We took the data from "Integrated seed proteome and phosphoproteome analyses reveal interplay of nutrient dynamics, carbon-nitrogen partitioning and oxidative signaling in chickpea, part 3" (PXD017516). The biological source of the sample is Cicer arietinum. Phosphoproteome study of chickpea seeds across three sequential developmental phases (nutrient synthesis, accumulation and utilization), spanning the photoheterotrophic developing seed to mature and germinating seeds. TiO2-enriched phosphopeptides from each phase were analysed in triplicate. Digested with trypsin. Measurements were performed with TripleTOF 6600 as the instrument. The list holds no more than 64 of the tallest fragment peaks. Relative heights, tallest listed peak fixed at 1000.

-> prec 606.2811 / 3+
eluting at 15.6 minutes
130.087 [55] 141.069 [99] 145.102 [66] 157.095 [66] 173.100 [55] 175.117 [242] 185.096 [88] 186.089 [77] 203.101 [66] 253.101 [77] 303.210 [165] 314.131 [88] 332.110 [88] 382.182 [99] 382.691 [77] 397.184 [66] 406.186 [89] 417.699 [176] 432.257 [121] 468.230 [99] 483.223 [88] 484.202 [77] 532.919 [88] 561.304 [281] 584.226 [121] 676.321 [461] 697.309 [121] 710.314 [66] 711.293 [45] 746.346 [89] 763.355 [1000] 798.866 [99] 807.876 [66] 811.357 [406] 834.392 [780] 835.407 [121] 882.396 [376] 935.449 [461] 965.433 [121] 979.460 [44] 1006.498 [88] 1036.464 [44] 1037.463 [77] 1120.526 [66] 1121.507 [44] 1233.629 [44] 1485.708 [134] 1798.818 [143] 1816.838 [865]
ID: TTEHDLNATASDEEKR
Estimated confidence: 0.99
PTMs: none; Calculated mass: 1815.8235 Da; Precursor error: -1.1 ppm; Intensity explained: 87%; Bond coverage: 13 of 15; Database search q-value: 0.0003; Source protein: Late embryogenesis abundant protein At3g53040-like (LOC101494467, A0A1S2Y0W2); Position in protein: 17-32; Organism: Cicer arietinum; Neutral mass: 1815.821 Da; Order not fixed by the main ion series: H4-D5
Ion assignments:
130.087 [55] [n/a] 141.069 [99] [n/a] 145.102 [66] [n/a] 157.095 [66] [n/a] 173.100 [55] [n/a] 175.117 [242] [y1] 185.096 [88] [b2-H2O] 186.089 [77] [int. NA] 203.101 [66] [b2] 253.101 [77] [n/a] 303.210 [165] [y2] 314.131 [88] [b3-H2O] 332.110 [88] [int. SDE] 382.182 [99] [y6^2] 382.691 [77] [n/a] 397.184 [66] [b7-H2O^2] 406.186 [89] [b7^2] 417.699 [176] [y7^2] 432.257 [121] [y3] 468.230 [99] [y8^2] 483.223 [88] [b9-H2O^2] 484.202 [77] [n/a] 532.919 [88] [n/a] 561.304 [281] [y4] 584.226 [121] [b5] 676.321 [461] [y5] 697.309 [121] [b6] 710.314 [66] [n/a] 711.293 [45] [n/a] 746.346 [89] [y6-NH3] 763.355 [1000] [y6] 798.866 [99] [y14-H2O^2] 807.876 [66] [y14^2] 811.357 [406] [b7] 834.392 [780] [y7] 835.407 [121] [n/a] 882.396 [376] [b8] 935.449 [461] [y8] 965.433 [121] [b9-H2O] 979.460 [44] [n/a] 1006.498 [88] [y9] 1036.464 [44] [b10-H2O] 1037.463 [77] [b10-NH3] 1120.526 [66] [y10] 1121.507 [44] [n/a] 1233.629 [44] [y11] 1485.708 [134] [y13] 1798.818 [143] [n/a] 1816.838 [865] [parent]